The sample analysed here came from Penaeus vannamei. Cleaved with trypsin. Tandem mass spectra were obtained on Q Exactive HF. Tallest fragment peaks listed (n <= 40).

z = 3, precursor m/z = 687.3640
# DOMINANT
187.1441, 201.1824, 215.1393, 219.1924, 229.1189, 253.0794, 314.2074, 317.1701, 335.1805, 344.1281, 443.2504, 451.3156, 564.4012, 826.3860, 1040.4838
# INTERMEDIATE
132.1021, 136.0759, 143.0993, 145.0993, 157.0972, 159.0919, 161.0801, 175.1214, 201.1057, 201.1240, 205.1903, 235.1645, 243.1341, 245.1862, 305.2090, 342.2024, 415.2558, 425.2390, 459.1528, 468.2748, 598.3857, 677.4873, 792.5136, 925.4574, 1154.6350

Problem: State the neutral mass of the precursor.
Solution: 2059.070 Da, found by subtracting 1.00728 from the m/z and multiplying the difference by 3.

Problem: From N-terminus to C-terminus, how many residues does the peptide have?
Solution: It has 12 residues.

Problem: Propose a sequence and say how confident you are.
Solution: [iTRAQ8plex]-YNEDVDPMDLLK[iTRAQ8plex] (confidence 99%)

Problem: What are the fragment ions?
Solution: 136.0759 Imm-Y; 342.2024 int(DLL); 344.1281 int(DPM); 451.3156 y1; 459.1528 int(DPMD); 468.2748 b1; 564.4012 y2; 677.4873 y3; 792.5136 y4; 826.3860 b4; 925.4574 b5; 1040.4838 b6

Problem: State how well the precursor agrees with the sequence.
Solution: The error is -2.7 ppm relative to the theoretical m/z of 687.3658.

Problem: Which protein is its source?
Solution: Putative plasminogen activator inhibitor 1 RNA-binding protein-like isoform X4 (C7M84_002480, A0A3R7PPQ9), residues 17 to 28.